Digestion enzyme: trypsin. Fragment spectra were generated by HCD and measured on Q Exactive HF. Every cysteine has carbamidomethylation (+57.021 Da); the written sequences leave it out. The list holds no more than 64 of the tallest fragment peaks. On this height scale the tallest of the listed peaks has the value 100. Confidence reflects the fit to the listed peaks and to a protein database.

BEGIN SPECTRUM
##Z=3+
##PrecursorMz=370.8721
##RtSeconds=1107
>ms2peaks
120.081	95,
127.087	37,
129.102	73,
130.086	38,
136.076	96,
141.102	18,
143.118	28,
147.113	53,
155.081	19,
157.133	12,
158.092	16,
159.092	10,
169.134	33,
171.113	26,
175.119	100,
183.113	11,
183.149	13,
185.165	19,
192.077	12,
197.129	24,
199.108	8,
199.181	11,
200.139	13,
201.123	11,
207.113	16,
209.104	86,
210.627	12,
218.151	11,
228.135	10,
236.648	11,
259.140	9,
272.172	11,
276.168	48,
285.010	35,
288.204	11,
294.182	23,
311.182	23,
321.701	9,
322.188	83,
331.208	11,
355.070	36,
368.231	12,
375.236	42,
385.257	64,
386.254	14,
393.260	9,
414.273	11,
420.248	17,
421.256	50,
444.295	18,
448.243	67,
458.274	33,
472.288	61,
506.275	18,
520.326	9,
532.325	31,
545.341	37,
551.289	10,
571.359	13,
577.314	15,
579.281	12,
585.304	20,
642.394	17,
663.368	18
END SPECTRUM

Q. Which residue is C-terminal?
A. Arginine, symbol R.

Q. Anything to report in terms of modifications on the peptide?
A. No modifications to list.

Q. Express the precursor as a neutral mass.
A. 1109.594 Da [(m/z − 1.00728) × 3].

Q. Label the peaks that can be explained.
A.
120.081	imm F
158.092	y1-17
175.119	y1
288.204	y2
311.182	b3
368.231	y3-17
385.257	y3
420.248	a4
448.243	b4
532.325	y4
551.289	a5
579.281	b5
663.368	y5

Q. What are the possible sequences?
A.
#1 RPGHMFPLR [0.99]
Probably co-isolated: AHIVVDPVTR [z=3] - b2 209.104, y2 276.168, b3 322.188, y3 375.236, b4 421.256, y4 472.288, b5 520.326